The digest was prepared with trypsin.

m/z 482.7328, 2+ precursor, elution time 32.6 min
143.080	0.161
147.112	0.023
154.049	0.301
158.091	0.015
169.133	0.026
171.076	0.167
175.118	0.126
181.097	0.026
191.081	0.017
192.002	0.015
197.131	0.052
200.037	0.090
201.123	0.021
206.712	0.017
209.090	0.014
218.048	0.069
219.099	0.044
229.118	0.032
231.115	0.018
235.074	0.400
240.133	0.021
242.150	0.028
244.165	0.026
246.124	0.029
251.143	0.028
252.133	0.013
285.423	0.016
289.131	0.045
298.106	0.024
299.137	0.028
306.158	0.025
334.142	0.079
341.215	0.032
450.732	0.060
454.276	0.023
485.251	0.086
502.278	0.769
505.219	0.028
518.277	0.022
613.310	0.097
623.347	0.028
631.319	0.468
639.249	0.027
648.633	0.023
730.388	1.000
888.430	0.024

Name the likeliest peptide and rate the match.
1. SM(+15.99)VEPVMR (confidence 99%)

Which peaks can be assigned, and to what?
158.09 y1-NH3
171.08 b2-CH4SO
175.12 y1
201.12 int. VE-CO
229.12 int. VE
231.12 int. VM
235.07 b2
289.13 y2-NH3
306.16 y2
334.14 b3
450.73 prec-CH4SO^2
485.25 y4-NH3
502.28 y4
613.31 y5-H2O
631.32 y5
730.39 y6

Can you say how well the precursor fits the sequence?
The calculated m/z is 482.7332, so the error is -0.8 ppm.